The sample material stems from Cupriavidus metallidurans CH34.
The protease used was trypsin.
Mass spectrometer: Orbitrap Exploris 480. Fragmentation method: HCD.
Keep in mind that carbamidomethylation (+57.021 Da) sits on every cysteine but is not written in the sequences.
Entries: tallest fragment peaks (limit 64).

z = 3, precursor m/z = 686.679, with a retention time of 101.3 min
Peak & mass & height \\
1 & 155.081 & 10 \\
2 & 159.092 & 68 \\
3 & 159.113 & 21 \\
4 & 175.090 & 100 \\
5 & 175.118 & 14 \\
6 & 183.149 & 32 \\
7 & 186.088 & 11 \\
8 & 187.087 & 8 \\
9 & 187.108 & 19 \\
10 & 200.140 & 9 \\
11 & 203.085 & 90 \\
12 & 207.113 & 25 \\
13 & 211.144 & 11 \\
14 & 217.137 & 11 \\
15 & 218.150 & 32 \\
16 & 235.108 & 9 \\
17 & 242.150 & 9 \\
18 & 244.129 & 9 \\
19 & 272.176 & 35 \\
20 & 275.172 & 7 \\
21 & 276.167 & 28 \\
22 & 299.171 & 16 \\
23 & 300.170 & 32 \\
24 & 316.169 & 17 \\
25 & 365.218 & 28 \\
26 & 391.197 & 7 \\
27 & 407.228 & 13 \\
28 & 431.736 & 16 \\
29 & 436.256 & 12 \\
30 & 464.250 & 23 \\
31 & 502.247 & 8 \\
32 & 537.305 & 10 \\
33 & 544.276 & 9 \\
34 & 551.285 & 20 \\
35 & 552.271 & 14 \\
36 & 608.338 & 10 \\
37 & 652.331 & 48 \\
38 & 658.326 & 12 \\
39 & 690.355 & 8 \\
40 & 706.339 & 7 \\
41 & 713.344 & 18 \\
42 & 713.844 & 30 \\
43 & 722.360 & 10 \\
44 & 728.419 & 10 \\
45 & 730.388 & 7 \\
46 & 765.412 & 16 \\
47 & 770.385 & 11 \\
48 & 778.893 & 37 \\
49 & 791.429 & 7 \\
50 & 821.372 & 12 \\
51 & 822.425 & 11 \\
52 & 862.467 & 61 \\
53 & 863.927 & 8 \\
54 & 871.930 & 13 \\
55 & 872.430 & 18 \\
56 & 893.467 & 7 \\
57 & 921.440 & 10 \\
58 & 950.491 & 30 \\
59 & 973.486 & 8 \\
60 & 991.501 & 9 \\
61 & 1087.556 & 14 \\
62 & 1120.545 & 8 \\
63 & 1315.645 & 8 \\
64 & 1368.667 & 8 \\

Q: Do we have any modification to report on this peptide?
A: Modifications to report: none.

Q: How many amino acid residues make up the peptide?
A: 19 residues long.

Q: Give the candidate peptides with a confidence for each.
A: AMLWLQNNHGADVATAFAK (99%)

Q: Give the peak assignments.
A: y2 (218.15), y3 (365.22), y4 (436.26), y5 (537.31), y6 (608.34), y8 (822.43), y9 (893.47), y10 (950.49), y11 (1087.56), y11++ (544.28), y13 (1315.65), y13++ (658.33), y14++ (722.36), y15++ (778.89), y16++ (871.93), b2 (203.09), b3 (316.17), b4 (502.25), y2-H2O (200.14), y14-H2O++ (713.34), y14-NH3++ (713.84), y15-NH3++ (770.39), a2 (175.09), internal LQ (242.15), internal ATA (244.13), internal LW-CO (272.18), internal LW (300.17), internal ATAF (391.20), imm(W) (159.09), y16++ 13C (872.43)